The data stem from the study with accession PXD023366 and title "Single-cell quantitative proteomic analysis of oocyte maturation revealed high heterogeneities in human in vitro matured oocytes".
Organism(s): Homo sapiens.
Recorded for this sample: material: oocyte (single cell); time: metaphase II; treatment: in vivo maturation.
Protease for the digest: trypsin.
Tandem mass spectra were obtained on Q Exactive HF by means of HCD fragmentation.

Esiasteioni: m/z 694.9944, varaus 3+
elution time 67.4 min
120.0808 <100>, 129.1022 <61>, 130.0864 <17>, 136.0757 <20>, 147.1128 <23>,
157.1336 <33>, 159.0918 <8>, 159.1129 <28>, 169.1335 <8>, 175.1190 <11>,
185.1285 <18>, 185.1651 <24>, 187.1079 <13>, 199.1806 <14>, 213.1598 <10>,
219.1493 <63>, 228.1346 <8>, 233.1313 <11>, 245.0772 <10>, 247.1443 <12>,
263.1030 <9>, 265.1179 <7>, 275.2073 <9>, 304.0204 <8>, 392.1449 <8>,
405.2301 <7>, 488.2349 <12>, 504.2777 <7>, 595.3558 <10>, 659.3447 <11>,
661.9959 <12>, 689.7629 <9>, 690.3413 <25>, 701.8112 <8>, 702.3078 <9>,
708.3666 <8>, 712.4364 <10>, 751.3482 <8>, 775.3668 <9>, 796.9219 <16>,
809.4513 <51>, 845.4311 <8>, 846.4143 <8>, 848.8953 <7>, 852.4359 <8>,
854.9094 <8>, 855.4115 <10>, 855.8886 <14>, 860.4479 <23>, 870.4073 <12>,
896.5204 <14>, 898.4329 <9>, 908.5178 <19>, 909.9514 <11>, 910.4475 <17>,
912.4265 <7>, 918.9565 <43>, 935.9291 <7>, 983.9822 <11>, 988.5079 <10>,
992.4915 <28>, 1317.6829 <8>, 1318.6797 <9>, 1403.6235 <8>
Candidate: SVFDGDDLM[Oxidation]VQGLGESELR
Probability: 90%
Formula: C87H139N23O34S | Monoisotopic mass: 2081.9576 Da | Matched intensity: 22% | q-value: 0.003 | Source protein: NACHT, LRR and PYD domains-containing protein 5 (NLRP5, P59047) | Precursor neutral mass: 2081.961 Da
Ion assignments:
y1: 175.1190
y4: 504.2777
y6: 690.3413
y8: 860.4479
y9: 988.5079
b2: 187.1079
a2: 159.1129
int GLG: 228.1346
imm F: 120.0808